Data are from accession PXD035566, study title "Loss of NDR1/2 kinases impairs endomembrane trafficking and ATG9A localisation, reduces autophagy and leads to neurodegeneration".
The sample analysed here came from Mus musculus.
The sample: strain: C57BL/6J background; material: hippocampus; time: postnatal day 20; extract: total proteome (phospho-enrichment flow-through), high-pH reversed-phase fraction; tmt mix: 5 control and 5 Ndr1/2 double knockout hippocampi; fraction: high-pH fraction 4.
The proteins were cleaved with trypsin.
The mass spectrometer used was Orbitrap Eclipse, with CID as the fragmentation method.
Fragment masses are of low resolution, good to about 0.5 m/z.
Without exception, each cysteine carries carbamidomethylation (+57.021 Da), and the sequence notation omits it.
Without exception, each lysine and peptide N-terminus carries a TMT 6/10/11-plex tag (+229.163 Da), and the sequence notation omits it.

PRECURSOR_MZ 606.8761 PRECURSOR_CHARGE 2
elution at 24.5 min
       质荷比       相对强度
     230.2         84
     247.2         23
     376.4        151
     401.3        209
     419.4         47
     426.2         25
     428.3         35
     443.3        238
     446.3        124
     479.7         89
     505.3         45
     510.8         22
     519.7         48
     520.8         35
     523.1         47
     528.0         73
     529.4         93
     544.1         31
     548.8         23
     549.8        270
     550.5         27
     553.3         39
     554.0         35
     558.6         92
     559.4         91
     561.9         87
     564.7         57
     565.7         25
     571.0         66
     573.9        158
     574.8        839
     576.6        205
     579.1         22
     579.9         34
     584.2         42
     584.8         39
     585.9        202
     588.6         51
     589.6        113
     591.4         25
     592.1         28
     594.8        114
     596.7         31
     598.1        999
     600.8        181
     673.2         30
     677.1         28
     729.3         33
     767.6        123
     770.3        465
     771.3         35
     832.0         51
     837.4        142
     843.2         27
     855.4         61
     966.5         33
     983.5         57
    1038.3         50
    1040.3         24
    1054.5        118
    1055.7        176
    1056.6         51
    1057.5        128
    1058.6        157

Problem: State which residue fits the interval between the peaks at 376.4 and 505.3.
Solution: They sit 128.9 apart, and that matches glutamate (E) (residue mass 129.0).

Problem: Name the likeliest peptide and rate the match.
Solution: {"GRPPAEK": "98%"}

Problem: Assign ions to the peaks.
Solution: 376.4 -> y1 | 426.2 -> b2-NH3 | 443.3 -> b2 | 505.3 -> y2 | 598.1 -> prec-H2O 2+ | 770.3 -> y5 | 771.3 -> y5 isotope | 837.4 -> b6

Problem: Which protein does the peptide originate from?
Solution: SWI/SNF-related matrix-associated actin-dependent regulator of chromatin subfamily A member 2 (Smarca2, Q6DIC0), residues 1374 to 1380; number of other genes with the same peptide: 1.

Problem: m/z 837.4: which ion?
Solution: Assignment for m/z 837.4: b6, i.e. the first 6 residues (GRPPAE), charge 1+.

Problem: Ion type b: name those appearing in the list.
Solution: b2 and b6.